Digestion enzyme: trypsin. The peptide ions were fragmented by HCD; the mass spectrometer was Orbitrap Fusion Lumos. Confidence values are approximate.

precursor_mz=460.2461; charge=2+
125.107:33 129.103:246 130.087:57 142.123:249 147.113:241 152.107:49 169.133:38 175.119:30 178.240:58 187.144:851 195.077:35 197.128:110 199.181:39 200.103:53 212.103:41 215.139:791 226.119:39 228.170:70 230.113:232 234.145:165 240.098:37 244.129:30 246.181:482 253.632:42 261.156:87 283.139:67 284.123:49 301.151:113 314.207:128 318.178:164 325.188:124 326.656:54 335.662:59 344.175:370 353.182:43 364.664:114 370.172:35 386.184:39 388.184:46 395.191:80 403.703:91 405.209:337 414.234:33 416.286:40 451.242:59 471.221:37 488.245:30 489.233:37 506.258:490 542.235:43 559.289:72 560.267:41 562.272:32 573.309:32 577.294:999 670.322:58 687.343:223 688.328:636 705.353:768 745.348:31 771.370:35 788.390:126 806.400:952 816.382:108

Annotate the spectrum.
129.103: y1-H2O
130.087: y1-NH3
147.113: y1
187.144: a2
197.128: b2-H2O
200.103: internal QA
212.103: internal TQ-H2O
215.139: b2
230.113: internal TQ
244.129: y2-NH3
253.632: y5++
261.156: y2
301.151: y3-NH3
318.178: y3
325.188: b3-H2O
344.175: y7-H2O++
353.182: y7++
388.184: y4-NH3
395.191: y8-NH3++
403.703: y8++
405.209: y4
414.234: b4
451.242: prec-H2O++
488.245: y5-H2O
489.233: y5-NH3
506.258: y5
559.289: y6-H2O
560.267: y6-NH3
577.294: y6
687.343: y7-H2O
688.328: y7-NH3
705.353: y7
788.390: y8-H2O
806.400: y8

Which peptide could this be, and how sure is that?
ITQATSGNK, probability 99%

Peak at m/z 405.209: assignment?
The ion y4 gives the peak at m/z 405.209; it corresponds to the last 4 residues (SGNK), charge 1+.

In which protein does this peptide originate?
Copper amine oxidase-like protein (Moth_2343, Q2RG10), residues 406 to 414.